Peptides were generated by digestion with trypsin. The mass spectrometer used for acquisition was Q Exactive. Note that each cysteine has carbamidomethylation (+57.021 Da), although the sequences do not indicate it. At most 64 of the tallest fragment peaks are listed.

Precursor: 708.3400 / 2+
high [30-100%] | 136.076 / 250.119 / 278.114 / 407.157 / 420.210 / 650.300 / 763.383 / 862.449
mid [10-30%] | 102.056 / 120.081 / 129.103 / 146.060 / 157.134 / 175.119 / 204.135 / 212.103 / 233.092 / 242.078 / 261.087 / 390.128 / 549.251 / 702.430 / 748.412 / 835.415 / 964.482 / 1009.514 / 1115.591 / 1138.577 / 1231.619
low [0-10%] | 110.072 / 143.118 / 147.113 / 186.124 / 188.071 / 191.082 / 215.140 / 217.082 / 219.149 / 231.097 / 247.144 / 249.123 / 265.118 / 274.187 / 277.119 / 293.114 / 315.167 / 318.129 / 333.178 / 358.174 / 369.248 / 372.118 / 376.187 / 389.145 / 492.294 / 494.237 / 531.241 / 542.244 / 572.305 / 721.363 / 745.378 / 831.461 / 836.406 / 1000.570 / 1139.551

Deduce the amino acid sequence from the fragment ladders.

The precursor, m/z 708.3400 with charge state 2+, has neutral mass 1414.665 Da.

y-ion ladder, read starting at the C-terminus, from H2O plus a proton (19.018):
y1 147.113: +128.095 = K
y2 204.135: +57.022 = G
y3 333.178: +129.043 = E
y4 420.210: +87.032 = S
y5 549.251: +129.041 = E
y6 650.300: +101.049 = T
y7 763.383: +113.083 = L/I
y8 862.449: +99.066 = V
y9 1009.514: +147.065 = F
The whole peptide (MH+) lies 406.16 above the last y ion, matching unidentified residues

The b series goes from the N-terminus, and its starting value is a proton (1.007):
b2 278.114: +277.107 = maybe N + Y; order not shown
b3 407.157: +129.043 = E

Sequence with mass gaps: [277.107 Da]EFVLTESEGK. Each L may be isoleucine.

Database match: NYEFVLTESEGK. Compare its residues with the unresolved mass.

277.107 = NY (calculated 277.106)
Peptide mass: 1414.662 Da (calculated).

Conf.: firm, 99%
Interpreted peaks: {"102.056": "immonium E", "120.081": "immonium F", "129.103": "y1-H2O", "136.076": "immonium Y", "147.113": "y1", "186.124": "y2-H2O", "204.135": "y2", "215.140": "internal LT", "217.082": "internal ES", "219.149": "internal FV-CO", "231.097": "internal TE", "247.144": "internal FV", "249.123": "internal EF-CO", "250.119": "a2", "261.087": "b2-NH3", "265.118": "internal YE-CO", "277.119": "internal EF", "278.114": "b2", "293.114": "internal YE", "315.167": "y3-H2O", "318.129": "internal TES", "333.178": "y3", "376.187": "internal EFV", "389.145": "b3-H2O", "390.128": "b3-NH3", "407.157": "b3", "420.210": "y4", "531.241": "y5-H2O", "549.251": "y5", "650.300": "y6", "745.378": "y7-H2O", "763.383": "y7", "862.449": "y8", "1009.514": "y9", "1138.577": "y10"}
Apparently also in the isolation window: AIDHGINNPNITDGQFAGLR, 3+, precursor 708.36. Ions: y1 175.119, b5 494.237, b7 721.363, y7 748.412, y9 964.482